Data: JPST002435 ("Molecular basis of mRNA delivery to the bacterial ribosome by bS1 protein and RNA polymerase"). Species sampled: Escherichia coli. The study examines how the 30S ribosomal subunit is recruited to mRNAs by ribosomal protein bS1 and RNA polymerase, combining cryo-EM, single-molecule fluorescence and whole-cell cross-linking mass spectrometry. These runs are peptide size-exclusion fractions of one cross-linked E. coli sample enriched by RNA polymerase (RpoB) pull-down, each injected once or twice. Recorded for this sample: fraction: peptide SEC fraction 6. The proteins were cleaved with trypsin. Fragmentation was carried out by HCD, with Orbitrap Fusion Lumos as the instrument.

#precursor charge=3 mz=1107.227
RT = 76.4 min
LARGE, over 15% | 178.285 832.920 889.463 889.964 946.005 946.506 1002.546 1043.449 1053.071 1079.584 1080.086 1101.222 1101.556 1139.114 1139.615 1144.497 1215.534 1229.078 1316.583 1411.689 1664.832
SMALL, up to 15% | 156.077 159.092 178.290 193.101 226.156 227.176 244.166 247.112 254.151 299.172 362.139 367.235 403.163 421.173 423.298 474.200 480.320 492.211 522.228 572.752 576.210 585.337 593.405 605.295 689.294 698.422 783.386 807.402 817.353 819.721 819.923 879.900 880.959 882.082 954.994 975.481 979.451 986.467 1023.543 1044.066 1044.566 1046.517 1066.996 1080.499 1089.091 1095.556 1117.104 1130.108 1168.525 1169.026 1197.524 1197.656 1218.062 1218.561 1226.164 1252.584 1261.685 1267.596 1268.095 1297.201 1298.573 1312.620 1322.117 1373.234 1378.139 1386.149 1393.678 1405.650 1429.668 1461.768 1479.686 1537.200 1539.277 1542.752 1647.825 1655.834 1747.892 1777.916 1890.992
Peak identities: 156.077 = y1, 227.176 = int. LL, 254.151 = int. VPG, 299.172 = int. QLG, 367.235 = int. PGVL, 403.163 = b3-H2O, 421.173 = b3, 474.200 = b4-H2O, 480.320 = int. PGVLL, 492.211 = b4, 522.228 = y9^2+, 572.752 = y10^2+, 576.210 = y5, 593.405 = int. PGVLLL, 605.295 = b5, 689.294 = y6, 783.386 = b14^2+, 817.353 = y7, 832.920 = b15^2+, 889.463 = b16^2+, 889.964 = b16^2+ 13C, 946.005 = b17^2+, 946.506 = b17^2+ 13C, 954.994 = y18^2+, 975.481 = b8, 979.451 = y9-CH4SO, 1002.546 = b18^2+, 1043.449 = y9, 1044.066 = b19-H2O^2+, 1044.566 = b19-NH3^2+, 1046.517 = b9, 1053.071 = b19^2+, 1079.584 = b20-H2O^2+, 1080.086 = b20-NH3^2+, 1080.499 = y10-CH4SO, 1101.222 = precursor-H2O^3+, 1101.556 = precursor-NH3^3+, 1130.108 = b21-H2O^2+, 1139.114 = b21^2+, 1139.615 = b21^2+ 13C, 1144.497 = y10, 1197.524 = y11-H2O, 1215.534 = y11, 1252.584 = y12-CH4SO, 1298.573 = y12-H2O, 1312.620 = b11, 1316.583 = y12, 1393.678 = b12-H2O, 1411.689 = b12, 1429.668 = y13, 1539.277 = b28^2+, 1542.752 = y14, 1655.834 = y15, 1664.832 = b15, 1777.916 = b16, 1890.992 = b17
Peptide call: EYQAIEQLAEHVPGVLLLTATPEQLGM[Oxidation]ESH 0.98
PTMs: oxidation on M27 | Molecular formula: C146H231N37O49S | Explained intensity: 74% | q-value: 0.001 | Organism: Escherichia coli | Specificity: one end was not made by the enzyme | Order not shown by the fragments: E1-Q3, E6-L8, E10-H11, P13-G14, P22-E23, G26-E28